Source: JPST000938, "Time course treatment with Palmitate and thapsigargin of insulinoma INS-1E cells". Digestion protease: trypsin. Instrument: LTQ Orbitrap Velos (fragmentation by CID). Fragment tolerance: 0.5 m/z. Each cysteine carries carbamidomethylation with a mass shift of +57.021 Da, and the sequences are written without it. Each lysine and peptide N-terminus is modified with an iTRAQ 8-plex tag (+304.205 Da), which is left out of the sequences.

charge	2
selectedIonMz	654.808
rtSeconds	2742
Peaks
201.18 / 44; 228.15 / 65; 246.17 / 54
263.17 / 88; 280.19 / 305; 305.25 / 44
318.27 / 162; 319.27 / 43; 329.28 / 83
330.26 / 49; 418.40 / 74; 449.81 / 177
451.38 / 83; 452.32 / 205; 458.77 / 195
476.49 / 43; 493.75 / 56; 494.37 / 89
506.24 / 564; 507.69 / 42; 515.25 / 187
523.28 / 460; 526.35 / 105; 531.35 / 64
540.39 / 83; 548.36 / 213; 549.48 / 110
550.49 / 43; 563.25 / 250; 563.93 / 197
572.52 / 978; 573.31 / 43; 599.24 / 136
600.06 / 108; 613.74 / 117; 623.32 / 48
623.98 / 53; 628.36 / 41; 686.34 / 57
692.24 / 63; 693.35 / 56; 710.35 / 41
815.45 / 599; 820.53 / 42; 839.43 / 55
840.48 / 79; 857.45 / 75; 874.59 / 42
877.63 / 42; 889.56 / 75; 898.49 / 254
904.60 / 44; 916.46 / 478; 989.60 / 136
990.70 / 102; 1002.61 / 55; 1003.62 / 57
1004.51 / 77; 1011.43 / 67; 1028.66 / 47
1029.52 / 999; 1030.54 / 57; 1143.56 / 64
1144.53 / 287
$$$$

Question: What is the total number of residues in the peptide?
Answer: Residues: 8.

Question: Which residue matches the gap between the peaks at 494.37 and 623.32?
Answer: gap=128.95; residue=glutamate (E); residue mass=129.04

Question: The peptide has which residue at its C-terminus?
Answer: Phenylalanine (F)

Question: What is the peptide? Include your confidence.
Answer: M(ox)M(ox)SETLNF
ID confidence: 0.99
Alternatives: none in contention

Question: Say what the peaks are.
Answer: y2-NH3 at 263.17; y2 at 280.19; b1 at 452.32; y4 at 494.37; b2 at 599.24; y5 at 623.32; b3 at 686.34; y6 at 710.35; b4 at 815.45; y7-H2O at 839.43; y7-NH3 at 840.48; y7 at 857.45; b5-H2O at 898.49; b5 at 916.46; b6-H2O at 1011.43; b6 at 1029.52; b6 isotope at 1030.54; b7 at 1143.56

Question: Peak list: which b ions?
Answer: b1, b2, b3, b4, b5, b6 and b7.

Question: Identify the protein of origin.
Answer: Carboxypeptidase E (Cpe, P15087, Rattus norvegicus), residues 469 to 476.